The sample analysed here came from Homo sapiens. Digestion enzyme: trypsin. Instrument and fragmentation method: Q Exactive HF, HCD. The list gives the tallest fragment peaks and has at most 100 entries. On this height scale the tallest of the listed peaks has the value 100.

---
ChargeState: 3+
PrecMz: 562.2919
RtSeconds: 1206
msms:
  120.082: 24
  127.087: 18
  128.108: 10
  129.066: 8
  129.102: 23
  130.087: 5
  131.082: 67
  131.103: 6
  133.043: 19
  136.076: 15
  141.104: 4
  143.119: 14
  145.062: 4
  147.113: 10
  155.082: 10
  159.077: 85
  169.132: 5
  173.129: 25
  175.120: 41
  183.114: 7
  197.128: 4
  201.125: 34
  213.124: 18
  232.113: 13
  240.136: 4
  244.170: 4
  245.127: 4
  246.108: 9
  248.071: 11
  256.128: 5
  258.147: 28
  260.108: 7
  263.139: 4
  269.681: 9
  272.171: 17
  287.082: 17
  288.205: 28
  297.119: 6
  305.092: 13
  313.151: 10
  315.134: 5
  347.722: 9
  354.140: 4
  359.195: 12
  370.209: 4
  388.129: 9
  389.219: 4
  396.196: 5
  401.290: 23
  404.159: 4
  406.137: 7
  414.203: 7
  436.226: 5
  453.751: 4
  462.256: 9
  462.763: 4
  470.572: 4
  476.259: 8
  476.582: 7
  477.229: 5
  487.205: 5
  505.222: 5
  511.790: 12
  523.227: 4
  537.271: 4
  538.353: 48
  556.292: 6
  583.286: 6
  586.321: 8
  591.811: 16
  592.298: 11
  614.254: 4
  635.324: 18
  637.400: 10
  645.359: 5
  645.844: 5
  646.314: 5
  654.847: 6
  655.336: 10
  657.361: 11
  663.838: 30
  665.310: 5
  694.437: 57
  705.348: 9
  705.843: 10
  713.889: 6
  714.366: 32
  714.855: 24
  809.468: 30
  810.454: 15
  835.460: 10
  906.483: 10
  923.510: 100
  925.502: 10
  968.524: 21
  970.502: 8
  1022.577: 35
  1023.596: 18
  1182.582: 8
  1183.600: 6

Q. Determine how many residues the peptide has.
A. A total of 16 residues.

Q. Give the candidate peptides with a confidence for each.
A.
* SAVTGSC[Carbamidomethyl]VNDGVHIIR	99%

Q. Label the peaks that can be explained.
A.
175.120 y1+
288.205 y2+
401.290 y3+
538.353 y4+
269.681 y4++
694.437 y6+
347.722 y6++
809.468 y7+
923.510 y8+
462.256 y8++
1022.577 y9+
511.790 y9++
591.811 y10++
635.324 y11++
663.838 y12++
714.366 y13++
159.077 b2+
258.147 b3+
359.195 b4+
906.483 y8-NH3+
453.751 y8-NH3++
583.286 y10-NH3++
655.336 y12-NH3++
705.348 y13-H2O++
705.843 y13-NH3++
240.136 b3-H2O+
131.082 a2+
556.292 p-H2O+++
145.062 int. GS
173.129 int. VT-CO
183.114 int. VT-H2O
201.125 int. VT
232.113 int. C[Carbamidomethyl]V-CO
246.108 int. TGS
248.071 int. SC[Carbamidomethyl]
260.108 int. C[Carbamidomethyl]V
287.082 int. GSC[Carbamidomethyl]-H2O
305.092 int. GSC[Carbamidomethyl]
133.043 imm C(cam)

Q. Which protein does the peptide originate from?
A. Cubilin (CUBN, O60494), residues 2971 to 2986.

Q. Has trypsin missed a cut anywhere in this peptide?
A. Zero missed sites.